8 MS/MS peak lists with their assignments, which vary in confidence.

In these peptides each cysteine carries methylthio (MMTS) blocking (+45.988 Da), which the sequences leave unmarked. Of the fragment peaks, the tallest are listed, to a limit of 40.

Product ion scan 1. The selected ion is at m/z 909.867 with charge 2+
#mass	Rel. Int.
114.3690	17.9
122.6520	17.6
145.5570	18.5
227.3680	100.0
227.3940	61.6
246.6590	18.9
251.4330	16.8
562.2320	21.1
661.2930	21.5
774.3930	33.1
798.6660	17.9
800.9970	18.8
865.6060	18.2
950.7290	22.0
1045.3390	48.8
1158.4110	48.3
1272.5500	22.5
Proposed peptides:
  EAVCIVLSDDTCSDEK (60%)
Measured neutral mass: 1817.719 Da
Explained peaks:
ion	m/z
y9	1045.3390
y10	1158.4110
b5	562.2320
b6	661.2930
b7	774.3930

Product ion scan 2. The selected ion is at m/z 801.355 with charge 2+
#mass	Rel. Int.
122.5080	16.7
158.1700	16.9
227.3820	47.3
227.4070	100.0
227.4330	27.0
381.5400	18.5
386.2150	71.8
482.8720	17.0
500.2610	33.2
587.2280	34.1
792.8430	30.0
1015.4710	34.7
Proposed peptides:
  DVDQETGEDLNPNR (60%)
Measured neutral mass: 1600.695 Da
Explained peaks:
ion	m/z
y3	386.2150
y4	500.2610
y9	1015.4710
b5	587.2280
precursor-NH3²⁺	792.8430

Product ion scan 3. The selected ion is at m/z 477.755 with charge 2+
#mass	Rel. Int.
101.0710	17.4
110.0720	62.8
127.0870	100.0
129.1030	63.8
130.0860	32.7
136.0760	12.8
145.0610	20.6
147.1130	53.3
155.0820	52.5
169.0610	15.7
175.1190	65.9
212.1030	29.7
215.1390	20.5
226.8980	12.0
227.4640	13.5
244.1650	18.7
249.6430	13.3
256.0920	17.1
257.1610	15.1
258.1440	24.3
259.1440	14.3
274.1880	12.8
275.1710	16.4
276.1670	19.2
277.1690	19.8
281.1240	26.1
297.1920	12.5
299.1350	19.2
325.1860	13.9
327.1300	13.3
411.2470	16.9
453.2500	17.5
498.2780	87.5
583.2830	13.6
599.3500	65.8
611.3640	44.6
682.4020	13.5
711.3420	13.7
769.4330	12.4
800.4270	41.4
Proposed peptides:
  GPGGSPGGLQK (99%)
Elemental formula: C40H67N13O14 | Calculated mass: 953.4930 Da | Intensity explained: 47% | Measured neutral mass: 953.495 Da
Explained peaks:
ion	m/z
y1	147.1130
y2	275.1710
y6	599.3500
y9	800.4270
b2	155.0820
b3	212.1030
y1-H2O	129.1030
y1-NH3	130.0860
y2-H2O	257.1610
y2-NH3	258.1440
a2	127.0870
int(PGGS)	299.1350
int(PGGL)	325.1860
imm(Q)	101.0710

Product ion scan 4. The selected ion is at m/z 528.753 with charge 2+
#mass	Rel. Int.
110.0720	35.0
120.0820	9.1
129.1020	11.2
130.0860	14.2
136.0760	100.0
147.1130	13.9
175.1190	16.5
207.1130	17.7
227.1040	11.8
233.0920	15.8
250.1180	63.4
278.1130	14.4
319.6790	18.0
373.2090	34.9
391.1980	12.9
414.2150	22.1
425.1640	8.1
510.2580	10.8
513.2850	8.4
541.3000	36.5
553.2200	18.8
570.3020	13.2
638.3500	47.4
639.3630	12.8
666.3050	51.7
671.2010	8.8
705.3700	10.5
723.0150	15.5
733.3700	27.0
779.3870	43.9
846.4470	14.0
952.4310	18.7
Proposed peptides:
  NYLLQCTR (99%)
Elemental formula: C44H73N13O13S2 | Calculated mass: 1055.4892 Da | Intensity explained: 44% | Measured neutral mass: 1055.491 Da
Explained peaks:
ion	m/z
y1	175.1190
y3	425.1640
y4	553.2200
y5	666.3050
y6	779.3870
b2	278.1130
b3	391.1980
a2	250.1180
imm(Y)	136.0760

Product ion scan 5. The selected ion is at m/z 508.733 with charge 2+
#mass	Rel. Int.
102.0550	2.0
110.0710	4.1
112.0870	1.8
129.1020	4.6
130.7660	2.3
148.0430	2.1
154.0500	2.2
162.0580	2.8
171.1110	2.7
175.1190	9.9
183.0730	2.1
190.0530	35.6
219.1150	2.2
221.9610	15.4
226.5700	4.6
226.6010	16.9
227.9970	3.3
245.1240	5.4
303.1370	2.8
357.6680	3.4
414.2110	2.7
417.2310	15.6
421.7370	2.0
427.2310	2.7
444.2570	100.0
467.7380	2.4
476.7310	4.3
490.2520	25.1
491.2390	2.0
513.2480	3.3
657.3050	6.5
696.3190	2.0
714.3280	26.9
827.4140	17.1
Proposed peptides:
  [+42.0106]-M[+15.9949]LGGSGSHGR (99%)
Elemental formula: C39H65N15O15S | Calculated mass: 1015.4505 Da | Intensity explained: 36% | Measured neutral mass: 1015.451 Da
Explained peaks:
ion	m/z
y1	175.1190
y5	513.2480
y7	657.3050
y8	714.3280
y8²⁺	357.6680
y9	827.4140
y9²⁺	414.2110
b1	190.0530
b2	303.1370
y8-H2O	696.3190
a1	162.0580
precursor-CH4SO²⁺	476.7310
imm(H)	110.0710
imm(R-NH3)	112.0870

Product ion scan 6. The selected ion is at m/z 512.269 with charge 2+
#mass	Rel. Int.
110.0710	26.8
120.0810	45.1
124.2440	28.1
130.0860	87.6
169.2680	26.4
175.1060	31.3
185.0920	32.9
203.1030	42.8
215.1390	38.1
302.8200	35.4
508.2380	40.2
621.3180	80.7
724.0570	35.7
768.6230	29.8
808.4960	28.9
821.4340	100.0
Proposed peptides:
  TTSILCLAR (90%)
Elemental formula: C42H78N12O13S2 | Calculated mass: 1022.5253 Da | Intensity explained: 46% | Measured neutral mass: 1022.523 Da
Explained peaks:
ion	m/z
y4	508.2380
y5	621.3180
y7	821.4340
b2	203.1030
b2-H2O	185.0920
a2	175.1060

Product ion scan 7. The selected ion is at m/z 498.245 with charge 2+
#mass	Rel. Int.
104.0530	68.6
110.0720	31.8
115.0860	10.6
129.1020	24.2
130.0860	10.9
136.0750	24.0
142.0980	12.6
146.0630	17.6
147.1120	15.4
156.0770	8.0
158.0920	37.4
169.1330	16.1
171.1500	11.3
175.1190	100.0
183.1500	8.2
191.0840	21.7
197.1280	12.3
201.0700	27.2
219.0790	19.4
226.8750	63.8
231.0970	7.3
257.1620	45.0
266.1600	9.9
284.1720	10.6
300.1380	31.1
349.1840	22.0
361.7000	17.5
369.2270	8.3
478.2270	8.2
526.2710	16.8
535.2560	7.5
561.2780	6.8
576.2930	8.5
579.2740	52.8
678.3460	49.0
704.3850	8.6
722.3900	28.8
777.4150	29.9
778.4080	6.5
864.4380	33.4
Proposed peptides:
  MSVVTESSR (99%)
Elemental formula: C39H70N12O16S | Calculated mass: 994.4753 Da | Intensity explained: 53% | Measured neutral mass: 994.475 Da
Explained peaks:
ion	m/z
y1	175.1190
y3	349.1840
y4	478.2270
y5	579.2740
y6	678.3460
y7	777.4150
y8	864.4380
b2	219.0790
y1-NH3	158.0920
b2-H2O	201.0700
b3-H2O	300.1380
a2	191.0840
int(TE)	231.0970
imm(M)	104.0530

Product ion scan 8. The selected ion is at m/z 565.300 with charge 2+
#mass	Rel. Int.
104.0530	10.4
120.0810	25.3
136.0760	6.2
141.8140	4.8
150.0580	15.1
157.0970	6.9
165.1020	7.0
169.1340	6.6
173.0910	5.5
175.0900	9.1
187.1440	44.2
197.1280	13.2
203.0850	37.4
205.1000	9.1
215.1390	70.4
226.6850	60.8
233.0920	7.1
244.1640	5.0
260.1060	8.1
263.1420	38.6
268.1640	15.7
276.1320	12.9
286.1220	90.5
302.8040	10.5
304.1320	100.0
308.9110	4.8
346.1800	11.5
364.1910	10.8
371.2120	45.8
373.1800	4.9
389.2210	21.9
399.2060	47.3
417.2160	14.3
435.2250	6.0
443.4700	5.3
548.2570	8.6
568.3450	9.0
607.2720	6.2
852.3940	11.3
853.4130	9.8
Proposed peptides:
  TMLTDPGAVPK (90%)
Elemental formula: C49H84N12O16S | Calculated mass: 1128.5849 Da | Intensity explained: 6% | Measured neutral mass: 1128.585 Da
Explained peaks:
ion	m/z
y2	244.1640
y6	568.3450
b2	233.0920
b3	346.1800
a2	205.1000
imm(M)	104.0530

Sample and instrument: Origin (species): Homo sapiens. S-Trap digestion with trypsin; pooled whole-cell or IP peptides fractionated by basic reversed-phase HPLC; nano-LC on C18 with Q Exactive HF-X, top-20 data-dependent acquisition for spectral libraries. Conditions of this sample: strain: HEK293T; material: whole-cell lysate; extract: none (whole-cell digest); pool: Control-PEROXO and HA-PEROXO cells combined, high pH fractionated. The proteins underwent trypsin digestion. The mass spectrometer was Q Exactive HF-X.